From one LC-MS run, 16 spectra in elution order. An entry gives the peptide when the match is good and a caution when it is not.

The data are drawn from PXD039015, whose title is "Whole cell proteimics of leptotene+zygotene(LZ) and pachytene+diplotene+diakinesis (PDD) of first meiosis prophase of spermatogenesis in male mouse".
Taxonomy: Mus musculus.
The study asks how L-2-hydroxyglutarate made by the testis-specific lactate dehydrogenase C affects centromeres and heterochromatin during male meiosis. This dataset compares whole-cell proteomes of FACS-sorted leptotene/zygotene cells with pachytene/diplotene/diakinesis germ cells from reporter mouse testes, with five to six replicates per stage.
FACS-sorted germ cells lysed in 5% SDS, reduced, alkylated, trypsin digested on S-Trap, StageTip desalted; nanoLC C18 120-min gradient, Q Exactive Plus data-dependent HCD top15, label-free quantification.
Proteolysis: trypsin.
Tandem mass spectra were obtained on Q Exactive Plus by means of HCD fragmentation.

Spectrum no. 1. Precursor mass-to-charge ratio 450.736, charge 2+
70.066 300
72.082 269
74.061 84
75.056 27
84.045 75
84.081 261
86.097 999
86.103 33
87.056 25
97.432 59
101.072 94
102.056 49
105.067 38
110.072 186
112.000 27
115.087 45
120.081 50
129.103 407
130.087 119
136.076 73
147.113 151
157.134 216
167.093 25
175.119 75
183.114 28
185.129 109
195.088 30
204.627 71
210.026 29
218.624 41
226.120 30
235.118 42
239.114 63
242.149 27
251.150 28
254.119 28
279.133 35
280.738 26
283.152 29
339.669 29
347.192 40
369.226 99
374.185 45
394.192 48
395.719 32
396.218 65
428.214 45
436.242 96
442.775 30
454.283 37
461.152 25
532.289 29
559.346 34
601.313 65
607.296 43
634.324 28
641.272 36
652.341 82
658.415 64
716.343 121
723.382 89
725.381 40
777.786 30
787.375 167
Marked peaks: [(147.11, "y1+ +K"), (454.28, "y4+ +GHL"), (601.31, "y5+ +M[Oxidation]"), (716.34, "y6+ +D"), (787.38, "y7+ +A"), (394.19, "y7++"), (185.13, "b2+ +IA"), (641.27, "b6+"), (129.10, "y1-H2O+"), (130.09, "y1-NH3+"), (652.34, "y6-CH4SO+"), (723.38, "y7-CH4SO+"), (157.13, "a2+"), (84.08, "K-NH3 immonium"), (86.10, "L/I immonium"), (110.07, "H immonium")]
ID: IADM[Oxidation]GHLK (confidence 0.99)
Matched intensity: 54%
Order not fixed by the main ion series: G5-H6

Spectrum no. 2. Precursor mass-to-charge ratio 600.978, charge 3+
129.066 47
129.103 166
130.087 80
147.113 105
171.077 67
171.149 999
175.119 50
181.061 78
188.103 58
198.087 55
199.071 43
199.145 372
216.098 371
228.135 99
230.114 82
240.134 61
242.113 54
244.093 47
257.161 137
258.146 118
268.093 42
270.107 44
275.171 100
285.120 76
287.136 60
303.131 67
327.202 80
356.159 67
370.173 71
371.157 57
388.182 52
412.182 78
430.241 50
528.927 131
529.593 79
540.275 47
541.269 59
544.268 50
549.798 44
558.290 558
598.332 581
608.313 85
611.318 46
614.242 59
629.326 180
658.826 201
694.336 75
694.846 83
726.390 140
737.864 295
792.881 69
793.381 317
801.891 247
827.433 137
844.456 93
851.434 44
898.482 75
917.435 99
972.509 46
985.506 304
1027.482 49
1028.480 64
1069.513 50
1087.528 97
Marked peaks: [(147.11, "y1+ +K"), (275.17, "y2+ +Q"), (558.29, "y5+ +PGE"), (629.33, "y6+ +A"), (844.46, "y8+ +SK"), (972.51, "y9+ +Q"), (1087.53, "y10+ +D"), (544.27, "y10++"), (608.31, "y11++ +Q"), (658.83, "y12++ +T"), (694.34, "y13++ +A"), (737.86, "y14++ +S"), (801.89, "y15++ +Q"), (851.43, "y16++ +V"), (199.15, "b2+ +VV"), (327.20, "b3+ +Q"), (129.10, "y1-H2O+"), (130.09, "y1-NH3+"), (257.16, "y2-H2O+"), (258.15, "y2-NH3+"), (540.28, "y5-H2O+"), (541.27, "y5-NH3+"), (611.32, "y6-H2O+"), (827.43, "y8-NH3+"), (1069.51, "y10-H2O+"), (792.88, "y15-H2O++"), (793.38, "y15-NH3++"), (1027.48, "b10-NH3+"), (171.15, "a2+"), (188.10, "internal QS-CO"), (198.09, "internal QS-H2O"), (216.10, "internal QS"), (228.14, "internal VQ"), (230.11, "internal TQ"), (244.09, "internal QD"), (287.14, "internal QSA"), (388.18, "internal QSAT"), (412.18, "internal PGEQ")]
ID: VVQSATQDQSKAPGEQK (confidence 0.99)
Matched intensity: 70%
Species: Mus musculus
Order not fixed by the main ion series: S10-K11, P13-E15

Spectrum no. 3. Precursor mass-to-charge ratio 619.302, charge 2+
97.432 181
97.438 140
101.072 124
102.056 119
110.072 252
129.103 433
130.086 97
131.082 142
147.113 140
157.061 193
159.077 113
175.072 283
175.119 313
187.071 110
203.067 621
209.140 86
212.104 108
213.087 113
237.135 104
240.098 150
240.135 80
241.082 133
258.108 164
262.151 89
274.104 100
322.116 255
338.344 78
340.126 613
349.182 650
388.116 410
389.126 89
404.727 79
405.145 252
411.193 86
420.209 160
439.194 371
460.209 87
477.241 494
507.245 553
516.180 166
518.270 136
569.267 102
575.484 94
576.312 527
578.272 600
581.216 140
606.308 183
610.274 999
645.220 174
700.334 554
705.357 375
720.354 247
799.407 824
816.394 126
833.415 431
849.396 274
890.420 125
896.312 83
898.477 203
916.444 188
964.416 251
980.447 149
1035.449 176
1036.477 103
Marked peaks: [(175.12, "y1+ +R"), (700.33, "y7+"), (799.41, "y8+ +V"), (898.48, "y9+ +V"), (518.27, "y10++ +H"), (203.07, "b2+ +SD"), (340.13, "b3+ +H"), (439.19, "b4+ +V"), (322.12, "b3-H2O+"), (175.07, "a2+"), (102.06, "E immonium"), (110.07, "H immonium")]
ID: SDHVVGAGNPER (confidence 0.90)
Matched intensity: 29%
Species: Mus musculus
Order not fixed by the main ion series: S1-D2, G6-E11
Likely also present: QEM[Oxidation]QEVQSSR/2 at m/z 619.28, with b2+ 258.11, y2+ 262.15, y3+ 349.18, b3+ 405.15, y4+ 477.24, y5+ 576.31, y6+ 705.36, y7+ 833.42, y8+ 980.45

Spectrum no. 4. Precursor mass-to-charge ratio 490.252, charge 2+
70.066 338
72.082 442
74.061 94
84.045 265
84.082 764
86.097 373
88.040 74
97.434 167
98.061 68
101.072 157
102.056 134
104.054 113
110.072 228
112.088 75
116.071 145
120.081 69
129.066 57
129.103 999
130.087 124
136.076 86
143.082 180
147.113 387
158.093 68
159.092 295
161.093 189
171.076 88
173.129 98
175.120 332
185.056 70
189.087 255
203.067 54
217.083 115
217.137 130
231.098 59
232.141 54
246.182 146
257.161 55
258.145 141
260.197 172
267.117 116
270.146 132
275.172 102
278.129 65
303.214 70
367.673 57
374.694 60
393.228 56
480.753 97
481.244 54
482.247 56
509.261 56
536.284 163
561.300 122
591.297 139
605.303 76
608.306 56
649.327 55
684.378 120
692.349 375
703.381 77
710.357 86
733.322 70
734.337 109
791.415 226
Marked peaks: [(147.11, "y1+ +K"), (246.18, "y2+ +V"), (591.30, "y5+ +TED"), (692.35, "y6+ +T"), (791.42, "y7+ +V"), (189.09, "b2+ +ST"), (129.10, "y1-H2O+"), (130.09, "y1-NH3+"), (171.08, "b2-H2O+"), (270.15, "b3-H2O+"), (161.09, "a2+"), (481.24, "precursor-H2O++"), (72.08, "V immonium"), (74.06, "T immonium"), (84.05, "E-H2O immonium"), (84.08, "K-NH3 immonium"), (88.04, "D immonium"), (102.06, "E immonium")]
ID: STVTTEDVK (confidence 0.99)
Matched intensity: 48%
Species: Mus musculus
Order not fixed by the main ion series: S1-T2, T5-D7

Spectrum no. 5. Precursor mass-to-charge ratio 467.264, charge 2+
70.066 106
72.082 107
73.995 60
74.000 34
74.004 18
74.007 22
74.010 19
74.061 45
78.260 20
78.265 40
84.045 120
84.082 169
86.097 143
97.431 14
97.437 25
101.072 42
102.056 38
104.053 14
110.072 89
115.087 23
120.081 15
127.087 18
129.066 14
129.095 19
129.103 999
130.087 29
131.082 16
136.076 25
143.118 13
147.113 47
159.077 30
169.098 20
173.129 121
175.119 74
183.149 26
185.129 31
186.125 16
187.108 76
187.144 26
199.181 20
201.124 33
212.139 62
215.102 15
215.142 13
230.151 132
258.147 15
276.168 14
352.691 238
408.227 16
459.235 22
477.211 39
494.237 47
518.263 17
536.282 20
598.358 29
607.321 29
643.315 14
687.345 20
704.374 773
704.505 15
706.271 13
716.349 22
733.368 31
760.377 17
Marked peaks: [(175.12, "y1+ +R"), (276.17, "y2+ +T"), (704.37, "y6+"), (352.69, "y6++"), (230.15, "b2+ +KT"), (687.35, "y6-NH3+"), (212.14, "b2-H2O+"), (70.07, "P immonium"), (74.06, "T immonium"), (84.08, "K-NH3 immonium"), (136.08, "Y immonium")]
ID: KTYAPPTR (confidence 0.55) or anything else (confidence 0.45)

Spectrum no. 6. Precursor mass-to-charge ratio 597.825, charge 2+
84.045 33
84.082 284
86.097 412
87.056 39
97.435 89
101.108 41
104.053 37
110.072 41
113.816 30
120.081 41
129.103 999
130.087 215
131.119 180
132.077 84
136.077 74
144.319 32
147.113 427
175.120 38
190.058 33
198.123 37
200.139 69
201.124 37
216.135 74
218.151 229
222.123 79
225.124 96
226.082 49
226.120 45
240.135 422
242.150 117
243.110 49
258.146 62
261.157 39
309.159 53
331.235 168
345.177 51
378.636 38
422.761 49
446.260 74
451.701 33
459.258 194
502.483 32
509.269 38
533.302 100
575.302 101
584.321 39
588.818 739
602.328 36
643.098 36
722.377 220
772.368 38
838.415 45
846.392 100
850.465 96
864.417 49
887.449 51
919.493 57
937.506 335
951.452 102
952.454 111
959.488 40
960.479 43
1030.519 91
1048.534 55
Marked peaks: [(147.11, "y1+ +K"), (218.15, "y2+ +A"), (331.24, "y3+ +L"), (446.26, "y4+ +D"), (575.30, "y5+ +E"), (722.38, "y6+ +F"), (850.47, "y7+ +K"), (937.51, "y8+ +S"), (533.30, "y9++ +K"), (258.15, "b2+ +EK"), (345.18, "b3+ +S"), (864.42, "b7+"), (1048.53, "b9+ +LA"), (129.10, "y1-H2O+"), (130.09, "y1-NH3+"), (200.14, "y2-H2O+"), (201.12, "y2-NH3+"), (919.49, "y8-H2O+"), (240.14, "b2-H2O+"), (602.33, "b5-H2O+"), (846.39, "b7-H2O+"), (959.49, "b8-H2O+"), (960.48, "b8-NH3+"), (1030.52, "b9-H2O+"), (588.82, "precursor-H2O++"), (198.12, "internal KS-H2O"), (216.14, "internal KS"), (84.05, "E-H2O immonium"), (84.08, "K-NH3 immonium"), (86.10, "L/I immonium"), (101.11, "K immonium"), (120.08, "F immonium")]
ID: EKSKFEDLAK (confidence 0.99)
Matched intensity: 74%
Species: Mus musculus
Order not fixed by the main ion series: none

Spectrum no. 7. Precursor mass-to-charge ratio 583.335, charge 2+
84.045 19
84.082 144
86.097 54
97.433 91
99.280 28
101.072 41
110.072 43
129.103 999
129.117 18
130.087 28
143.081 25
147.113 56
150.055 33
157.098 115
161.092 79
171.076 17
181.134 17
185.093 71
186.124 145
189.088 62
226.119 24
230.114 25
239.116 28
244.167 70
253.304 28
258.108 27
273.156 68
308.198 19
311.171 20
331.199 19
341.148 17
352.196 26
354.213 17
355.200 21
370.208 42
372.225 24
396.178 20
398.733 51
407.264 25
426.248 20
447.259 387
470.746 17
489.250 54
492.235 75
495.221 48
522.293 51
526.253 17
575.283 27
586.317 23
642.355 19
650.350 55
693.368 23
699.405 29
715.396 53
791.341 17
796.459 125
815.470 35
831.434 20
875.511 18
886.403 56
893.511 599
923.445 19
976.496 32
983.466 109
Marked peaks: [(147.11, "y1+ +K"), (244.17, "y2+ +P"), (372.23, "y3+ +Q"), (586.32, "y5+ +VD"), (699.41, "y6+ +L"), (796.46, "y7+ +P"), (398.73, "y7++"), (893.51, "y8+ +P"), (447.26, "y8++"), (273.16, "b3+ +SGK"), (370.21, "b4+ +P"), (129.10, "y1-H2O+"), (130.09, "y1-NH3+"), (354.21, "y3-H2O+"), (355.20, "y3-NH3+"), (352.20, "b4-H2O+"), (308.20, "internal PPL"), (341.15, "internal DQP"), (407.26, "internal PPLV"), (522.29, "internal PPLVD"), (650.35, "internal PPLVDQ"), (84.05, "Q-NH3 immonium"), (84.08, "K-NH3 immonium"), (86.10, "L/I immonium"), (101.07, "Q immonium")]
ID: SGKPPLVDQPK (confidence 0.99)
Matched intensity: 65%
Species: Mus musculus
Order not fixed by the main ion series: S1-K3, V7-D8

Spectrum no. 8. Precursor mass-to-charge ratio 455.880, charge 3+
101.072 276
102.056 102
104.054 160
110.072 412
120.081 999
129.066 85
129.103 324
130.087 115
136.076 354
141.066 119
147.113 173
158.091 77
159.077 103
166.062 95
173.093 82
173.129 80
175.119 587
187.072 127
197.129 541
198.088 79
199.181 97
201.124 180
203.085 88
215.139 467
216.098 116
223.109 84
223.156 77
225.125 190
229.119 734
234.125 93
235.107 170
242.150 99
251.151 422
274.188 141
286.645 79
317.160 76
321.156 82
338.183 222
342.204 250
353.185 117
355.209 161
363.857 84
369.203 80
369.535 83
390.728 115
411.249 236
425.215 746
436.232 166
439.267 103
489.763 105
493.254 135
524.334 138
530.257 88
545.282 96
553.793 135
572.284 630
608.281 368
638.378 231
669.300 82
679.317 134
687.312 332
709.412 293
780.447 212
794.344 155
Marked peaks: [(175.12, "y1+ +R"), (338.18, "y2+ +Y"), (425.22, "y3+ +S"), (572.28, "y4+ +F"), (286.65, "y4++"), (687.31, "y5+ +D"), (251.15, "b2+ +LH"), (436.23, "b5+ +GGA"), (493.25, "b6+ +G"), (608.28, "b7+ +D"), (679.32, "b8+ +A"), (794.34, "b9+ +D"), (158.09, "y1-NH3+"), (321.16, "y2-NH3+"), (669.30, "y5-H2O+"), (223.16, "a2+"), (101.07, "internal GA-CO"), (129.07, "internal GA"), (159.08, "internal DA-CO"), (187.07, "internal DA"), (235.11, "internal FS"), (110.07, "H immonium"), (120.08, "F immonium"), (136.08, "Y immonium")]
ID: LHGGAGDADFSYR (confidence 0.99)
Matched intensity: 50%
Species: Mus musculus
Order not fixed by the main ion series: L1-H2, G3-A5
Likely also present: ELQNTAANLHVR/3 at m/z 455.91, with y2+ 274.19, y3+ 411.25, y4+ 524.33, y5+ 638.38, y6+ 709.41, y7+ 780.45

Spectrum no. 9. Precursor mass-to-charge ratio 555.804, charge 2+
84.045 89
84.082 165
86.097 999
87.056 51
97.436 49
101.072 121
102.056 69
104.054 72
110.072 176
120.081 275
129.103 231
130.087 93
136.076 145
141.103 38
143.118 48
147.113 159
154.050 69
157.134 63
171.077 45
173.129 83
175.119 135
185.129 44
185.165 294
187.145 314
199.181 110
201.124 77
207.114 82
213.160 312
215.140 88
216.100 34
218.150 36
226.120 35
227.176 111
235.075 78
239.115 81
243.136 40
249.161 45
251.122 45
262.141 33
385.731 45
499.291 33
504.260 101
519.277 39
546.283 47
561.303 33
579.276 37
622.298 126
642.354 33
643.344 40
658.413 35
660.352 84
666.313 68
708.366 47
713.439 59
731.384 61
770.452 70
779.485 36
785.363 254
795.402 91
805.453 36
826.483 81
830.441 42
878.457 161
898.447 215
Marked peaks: [(175.12, "y1+ +R"), (622.30, "y5+"), (785.36, "y6+ +Y"), (898.45, "y7+ +I"), (213.16, "b2+ +VL"), (185.17, "a2+"), (84.05, "Q-NH3 immonium"), (86.10, "L/I immonium"), (101.07, "Q immonium"), (104.05, "M immonium"), (136.08, "Y immonium")]
ID: VLIYSQMTR (confidence 0.80) or VLIFSQM[Oxidation]TR (confidence 0.15)
Likely also present: SM[Oxidation]FAGVPTMR/2 at m/z 556.77, with b2+ 235.08, y4+ 504.26, y6+ 660.35, y7+ 731.38, y8+ 878.46

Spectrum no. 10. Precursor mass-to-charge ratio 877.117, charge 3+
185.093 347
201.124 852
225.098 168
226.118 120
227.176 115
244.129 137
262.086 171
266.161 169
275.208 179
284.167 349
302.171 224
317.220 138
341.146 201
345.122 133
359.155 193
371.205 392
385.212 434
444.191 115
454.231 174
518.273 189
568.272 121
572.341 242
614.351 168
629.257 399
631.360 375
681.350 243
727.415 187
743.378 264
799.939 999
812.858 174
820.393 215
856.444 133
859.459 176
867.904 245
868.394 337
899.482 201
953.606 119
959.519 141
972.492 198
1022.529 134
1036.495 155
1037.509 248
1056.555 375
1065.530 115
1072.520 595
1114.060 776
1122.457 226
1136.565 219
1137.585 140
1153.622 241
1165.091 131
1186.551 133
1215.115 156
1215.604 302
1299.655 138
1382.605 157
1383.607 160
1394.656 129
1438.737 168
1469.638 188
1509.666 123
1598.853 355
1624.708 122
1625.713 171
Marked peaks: [(275.21, "y2+ +KK"), (572.34, "y5+ +PAE"), (899.48, "y9+"), (1598.85, "y15+"), (799.94, "y15++"), (972.49, "y18++ +TED"), (1065.53, "y19++ +W"), (1114.06, "y20++ +P"), (1215.12, "y22++ +TT"), (201.12, "b2+ +TV"), (302.17, "b3+ +T"), (1215.60, "y12-NH3+"), (385.21, "b4-H2O+"), (629.26, "internal PWTED")]
ID: TVTTPWTEDPRLFADQGAAPAEKK (confidence 0.90)
Matched intensity: 35%
Species: Mus musculus
Order not fixed by the main ion series: T1-V2, T7-D9, P10-D15, Q16-A19, P20-E22

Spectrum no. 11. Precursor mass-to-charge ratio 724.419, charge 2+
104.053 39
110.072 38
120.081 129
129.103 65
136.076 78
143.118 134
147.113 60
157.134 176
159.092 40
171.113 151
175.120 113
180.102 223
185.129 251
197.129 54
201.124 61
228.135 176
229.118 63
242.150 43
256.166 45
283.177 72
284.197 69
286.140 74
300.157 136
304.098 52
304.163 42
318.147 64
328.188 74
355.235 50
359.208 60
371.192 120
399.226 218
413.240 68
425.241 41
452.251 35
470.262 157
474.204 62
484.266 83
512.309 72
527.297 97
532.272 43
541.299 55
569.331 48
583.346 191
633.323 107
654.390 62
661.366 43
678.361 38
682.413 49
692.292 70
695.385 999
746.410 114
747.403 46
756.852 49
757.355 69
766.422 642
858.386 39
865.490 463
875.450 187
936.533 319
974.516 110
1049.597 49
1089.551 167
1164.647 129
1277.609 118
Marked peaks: [(175.12, "y1+ +R"), (359.21, "y3+ +PS"), (527.30, "y5+ +PA"), (695.39, "y7+ +PA"), (766.42, "y8+ +A"), (865.49, "y9+ +V"), (936.53, "y10+ +A"), (1164.65, "y12+ +DL"), (185.13, "b2+ +AL"), (284.20, "b3+ +V"), (399.23, "b4+ +D"), (512.31, "b5+ +L"), (583.35, "b6+ +A"), (682.41, "b7+ +V"), (678.36, "y7-NH3+"), (157.13, "a2+"), (143.12, "internal AV-CO"), (171.11, "internal AV"), (201.12, "internal DL-CO"), (229.12, "internal DL"), (242.15, "internal AVA"), (300.16, "internal DLA"), (328.19, "internal LVD"), (355.24, "internal LAVA")]
ID: ALVDLAVAPAPAPSR (confidence 0.99)
Matched intensity: 59%
Species: Mus musculus
Order not fixed by the main ion series: A1-L2, P9-A10, P11-A12, P13-S14

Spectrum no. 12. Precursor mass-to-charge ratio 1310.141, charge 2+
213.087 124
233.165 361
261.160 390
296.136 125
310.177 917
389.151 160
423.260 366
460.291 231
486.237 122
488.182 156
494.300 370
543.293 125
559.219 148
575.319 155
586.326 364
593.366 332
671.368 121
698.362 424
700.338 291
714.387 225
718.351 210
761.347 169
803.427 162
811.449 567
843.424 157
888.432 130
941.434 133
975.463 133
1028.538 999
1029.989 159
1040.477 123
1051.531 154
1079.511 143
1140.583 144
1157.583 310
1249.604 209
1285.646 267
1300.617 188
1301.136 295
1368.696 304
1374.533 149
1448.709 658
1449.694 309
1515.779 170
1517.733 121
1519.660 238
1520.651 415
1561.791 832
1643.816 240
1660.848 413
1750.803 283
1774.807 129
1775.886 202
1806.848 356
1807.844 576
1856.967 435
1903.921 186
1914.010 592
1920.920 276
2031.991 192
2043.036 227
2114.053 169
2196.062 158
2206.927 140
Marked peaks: [(460.29, "y4+"), (575.32, "y5+ +D"), (803.43, "y7+ +LD"), (1028.54, "y9+ +PQ"), (1157.58, "y10+ +E"), (1285.65, "y11+ +Q"), (1448.71, "y12+ +Y"), (1561.79, "y13+ +L"), (1660.85, "y14+ +V"), (1856.97, "y16+ +PV"), (1914.01, "y17+ +G"), (2043.04, "y18+ +E"), (2114.05, "y19+ +A"), (1643.82, "y14-NH3+"), (488.18, "b5-H2O+"), (559.22, "b6-H2O+"), (1040.48, "b11-H2O+"), (1301.14, "precursor-H2O++")]
ID: ESSMAAEGPVVLYQEPQLDDATLR (confidence 0.99)
Matched intensity: 36%
Species: Mus musculus
Order not fixed by the main ion series: E1-A5, P9-V10, P16-Q17, L18-D19, A21-R24

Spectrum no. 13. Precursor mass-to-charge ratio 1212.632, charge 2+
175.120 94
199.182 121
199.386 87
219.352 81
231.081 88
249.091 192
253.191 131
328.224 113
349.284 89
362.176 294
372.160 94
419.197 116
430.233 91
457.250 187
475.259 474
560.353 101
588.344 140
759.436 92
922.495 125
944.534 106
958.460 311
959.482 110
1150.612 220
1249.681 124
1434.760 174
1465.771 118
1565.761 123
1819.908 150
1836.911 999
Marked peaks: [(759.44, "y8+"), (922.50, "y9+ +Y"), (1150.61, "y11+ +EV"), (1249.68, "y12+ +V"), (1434.76, "y14+ +NA"), (1836.91, "y18+"), (328.22, "b3+ +IIT"), (475.26, "b4+ +M[Oxidation]"), (588.34, "b5+ +L"), (457.25, "b4-H2O+"), (199.18, "a2+"), (231.08, "internal TM[Oxidation]-H2O"), (249.09, "internal TM[Oxidation]"), (362.18, "internal ITM[Oxidation]")]
ID: IITM[Oxidation]LPSSMNAVEVYSGANGILK (confidence 0.90)
Matched intensity: 65%
Species: Mus musculus
Order not fixed by the main ion series: I1-T3, P6-M9, N10-A11, E13-V14, S16-K23

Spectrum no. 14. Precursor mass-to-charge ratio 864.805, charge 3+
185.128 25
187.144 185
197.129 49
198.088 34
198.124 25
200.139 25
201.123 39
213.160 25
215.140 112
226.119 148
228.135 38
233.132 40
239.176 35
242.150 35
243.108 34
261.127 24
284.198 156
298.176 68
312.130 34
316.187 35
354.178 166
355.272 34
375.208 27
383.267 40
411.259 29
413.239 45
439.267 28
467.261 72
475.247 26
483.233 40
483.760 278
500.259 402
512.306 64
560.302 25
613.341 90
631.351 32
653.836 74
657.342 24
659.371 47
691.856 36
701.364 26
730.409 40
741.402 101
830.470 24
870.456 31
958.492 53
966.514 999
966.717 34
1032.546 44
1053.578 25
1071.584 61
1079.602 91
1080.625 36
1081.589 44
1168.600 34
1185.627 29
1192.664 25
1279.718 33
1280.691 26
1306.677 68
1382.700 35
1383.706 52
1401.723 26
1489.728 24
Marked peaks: [(500.26, "y4+"), (613.34, "y5+ +I"), (741.40, "y6+ +Q"), (966.51, "y8+ +PQ"), (483.76, "y8++"), (1079.60, "y9+ +I"), (1192.66, "y10+ +L"), (1279.72, "y11+ +S"), (284.20, "b3+ +VAL"), (383.27, "b4+ +V"), (512.31, "b5+ +E"), (659.37, "b6+ +F"), (730.41, "b7+ +A"), (958.49, "b9+ +NN"), (1071.58, "b10+ +L"), (1185.63, "b11+ +N"), (483.23, "y4-NH3+"), (475.25, "y8-NH3++"), (631.35, "y11-H2O++"), (1032.55, "y18-NH3++"), (1053.58, "b10-H2O+"), (1168.60, "b11-NH3+"), (1382.70, "b13-H2O+"), (1383.71, "b13-NH3+"), (355.27, "a4+"), (185.13, "internal AL"), (198.12, "internal PQ-CO"), (200.14, "internal NL-CO"), (201.12, "internal SL"), (213.16, "internal LV"), (226.12, "internal PQ"), (228.14, "internal NL"), (242.15, "internal QI"), (243.11, "internal NQ"), (354.18, "internal PQQ"), (411.26, "internal SLIP"), (413.24, "internal ALVE"), (467.26, "internal IPQQ")]
ID: VALVEFANNLNQSLIPQQIPNNR (confidence 0.99)
Matched intensity: 75%
Species: Mus musculus
Order not fixed by the main ion series: V1-L3, P16-Q17, P20-R23

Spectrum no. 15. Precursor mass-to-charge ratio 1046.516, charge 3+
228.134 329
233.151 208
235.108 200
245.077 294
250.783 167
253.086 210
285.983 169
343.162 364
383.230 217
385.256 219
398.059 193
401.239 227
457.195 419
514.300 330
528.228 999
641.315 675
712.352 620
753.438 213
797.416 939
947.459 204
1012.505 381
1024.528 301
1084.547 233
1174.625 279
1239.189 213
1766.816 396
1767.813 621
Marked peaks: [(385.26, "y3+ +PLR"), (514.30, "y4+ +E"), (797.42, "y7+ +PAD"), (1012.51, "y9+ +SQ"), (457.20, "b4+"), (528.23, "b5+ +A"), (641.32, "b6+ +L"), (712.35, "b7+ +A"), (1024.53, "b10+ +LQA"), (245.08, "internal DE"), (343.16, "internal SPSA")]
ID: [Acetyl]-ADEVALALQAAGSPSAAAAM[Oxidation]EAASQPADEPLR (confidence 0.90)
Matched intensity: 58%
Species: Mus musculus
Order not fixed by the main ion series: A1-V4, L8-A10, A11-A23, S24-Q25, P26-D28, P30-R32

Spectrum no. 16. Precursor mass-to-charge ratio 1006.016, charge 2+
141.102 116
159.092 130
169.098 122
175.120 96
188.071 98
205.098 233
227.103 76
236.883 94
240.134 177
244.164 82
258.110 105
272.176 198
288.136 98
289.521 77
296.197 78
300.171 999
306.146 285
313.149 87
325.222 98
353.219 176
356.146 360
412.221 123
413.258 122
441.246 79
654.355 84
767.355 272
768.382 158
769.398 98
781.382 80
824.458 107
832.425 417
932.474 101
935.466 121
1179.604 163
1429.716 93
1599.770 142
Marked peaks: [(205.10, "y1+ +W"), (306.15, "y2+ +T"), (832.43, "y8+"), (300.17, "b2+ +IW"), (413.26, "b3+ +I"), (1179.60, "b10+"), (288.14, "y2-H2O+"), (272.18, "a2+"), (141.10, "internal PA-CO"), (169.10, "internal PA"), (227.10, "internal PE"), (240.13, "internal PAA"), (313.15, "internal PSQ"), (353.22, "internal PAAL"), (356.15, "internal PEE"), (412.22, "internal PSQV"), (159.09, "W immonium")]
ID: IWIPEEPSQVPAALSSTW (confidence 0.90)
Matched intensity: 65%
Species: Mus musculus
Order not fixed by the main ion series: I1-W2, P4-V10, P11-S16